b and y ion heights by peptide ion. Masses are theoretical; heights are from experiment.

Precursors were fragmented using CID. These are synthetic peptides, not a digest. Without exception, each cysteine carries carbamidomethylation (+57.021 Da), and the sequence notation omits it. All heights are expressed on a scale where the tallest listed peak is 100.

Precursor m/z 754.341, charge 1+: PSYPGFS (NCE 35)
253.118 5 y2+
348.155 2 b3+
407.193 100 y4+
502.230 3 b5+
570.256 32 y5+
649.298 39 b6+

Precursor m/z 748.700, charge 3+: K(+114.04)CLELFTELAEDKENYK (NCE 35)
277.134 1 y4++
310.176 5 y2+
341.182 8 y5++
379.697 1 b5++
398.695 5 y6++
403.176 10 b2+
424.219 6 y3+
453.231 2 b6++
463.217 2 y7++
498.735 6 y8++
503.755 3 b7++
516.260 9 b3+
553.262 10 y4+
555.277 18 y9++
568.276 5 b8++
619.799 7 y10++
624.818 6 b9++
645.302 11 b4+
660.337 8 b10++
670.322 9 y11++
681.357 20 y5+
724.858 5 b11++
758.387 7 b5+
782.372 2 b12++
796.384 15 y6+
800.399 21 y13++
846.419 3 b13++
864.920 33 y14++
905.455 10 b6+
910.940 10 b14++
921.462 100 y15++
925.426 19 y7+
967.962 7 b15++
996.463 24 y8+
1001.477 36 y16++
1006.503 4 b7+
1049.494 12 b16++
1109.547 10 y9+
1135.545 13 b8+
1238.590 4 y10+
1248.629 4 b9+
1319.666 2 b10+
1339.638 3 y11+
1448.709 1 b11+
1563.736 2 b12+

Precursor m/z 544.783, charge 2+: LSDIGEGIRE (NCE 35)
201.123 7 b2+
302.158 3 y5++
304.162 21 y2+
316.150 21 b3+
330.669 3 y6++
387.211 4 y7++
417.246 6 y3+
429.234 28 b4+
444.725 12 y8++
471.256 22 b9++
474.267 26 y4+
486.256 100 b5+
488.241 16 y9++
603.310 10 y5+
615.298 10 b6+
660.331 75 y6+
672.320 3 b7+
773.415 13 y7+
785.404 9 b8+
888.442 21 y8+
941.505 6 b9+
975.474 4 y9+

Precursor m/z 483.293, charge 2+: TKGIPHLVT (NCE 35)
219.134 6 y2+
230.150 14 b2+
235.142 5 y4++
317.687 8 b6++
332.218 1 y3+
374.229 36 b7++
400.255 61 b4+
423.763 90 b8++
432.769 6 y8++
469.277 4 y4+
497.308 1 b5+
566.330 100 y5+
634.367 10 b6+
679.414 2 y6+
736.435 29 y7+
747.451 15 b7+
846.520 5 b8+

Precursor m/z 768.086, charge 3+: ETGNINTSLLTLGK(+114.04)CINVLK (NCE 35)
473.308 3 y4+
494.784 1 y7++
523.295 10 y8++
579.837 4 y9++
586.392 1 y5+
630.361 10 y10++
686.903 7 y11++
730.337 1 b7+
743.445 6 y12++
746.423 5 y6+
786.961 4 y13++
837.485 10 y14++
894.506 100 y15++
951.048 9 y16++
988.561 1 y7+
1008.070 4 y17++
1036.580 12 y18++
1045.582 3 y8+

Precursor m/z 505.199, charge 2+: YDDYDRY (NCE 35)
182.081 14 y1+
279.098 42 b2+
338.182 7 y2+
366.153 1 y5++
394.124 20 b3+
414.662 7 b6++
423.667 8 y6++
453.209 22 y3+
557.188 4 b4+
616.273 22 y4+
672.215 3 b5+
731.299 100 y5+
828.316 12 b6+
846.326 20 y6+